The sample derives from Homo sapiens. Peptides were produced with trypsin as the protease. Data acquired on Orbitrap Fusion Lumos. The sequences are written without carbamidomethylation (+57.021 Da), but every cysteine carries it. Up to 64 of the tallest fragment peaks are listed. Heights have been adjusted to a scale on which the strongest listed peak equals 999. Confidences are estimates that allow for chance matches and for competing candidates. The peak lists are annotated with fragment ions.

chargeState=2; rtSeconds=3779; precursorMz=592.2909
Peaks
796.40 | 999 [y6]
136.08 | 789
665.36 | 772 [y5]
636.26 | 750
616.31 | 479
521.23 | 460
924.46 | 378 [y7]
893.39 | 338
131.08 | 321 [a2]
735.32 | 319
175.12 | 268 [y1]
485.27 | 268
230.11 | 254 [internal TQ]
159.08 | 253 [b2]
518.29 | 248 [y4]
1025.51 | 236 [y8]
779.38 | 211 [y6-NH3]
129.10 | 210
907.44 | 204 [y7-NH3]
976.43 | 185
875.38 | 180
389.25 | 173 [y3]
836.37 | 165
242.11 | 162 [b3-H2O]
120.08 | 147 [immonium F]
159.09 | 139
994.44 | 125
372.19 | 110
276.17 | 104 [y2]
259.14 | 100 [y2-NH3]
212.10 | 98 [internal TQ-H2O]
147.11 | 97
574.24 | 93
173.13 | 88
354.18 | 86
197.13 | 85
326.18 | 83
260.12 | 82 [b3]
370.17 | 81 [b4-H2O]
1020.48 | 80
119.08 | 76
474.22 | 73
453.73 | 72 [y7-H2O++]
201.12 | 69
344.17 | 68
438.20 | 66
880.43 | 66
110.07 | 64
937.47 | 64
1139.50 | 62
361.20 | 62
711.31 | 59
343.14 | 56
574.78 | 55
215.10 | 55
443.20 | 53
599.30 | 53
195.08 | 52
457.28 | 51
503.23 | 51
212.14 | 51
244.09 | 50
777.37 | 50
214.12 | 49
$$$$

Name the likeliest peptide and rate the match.
SATQMFELTR
Confidence in the match: confident, 99%

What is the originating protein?
Disheveled-associated activator of morphogenesis 1 (DAAM1, Q9Y4D1), residues 359 to 368.

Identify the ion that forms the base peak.
You are looking at y6 at m/z 796.40, which corresponds to the last 6 residues (MFELTR), charge 1+.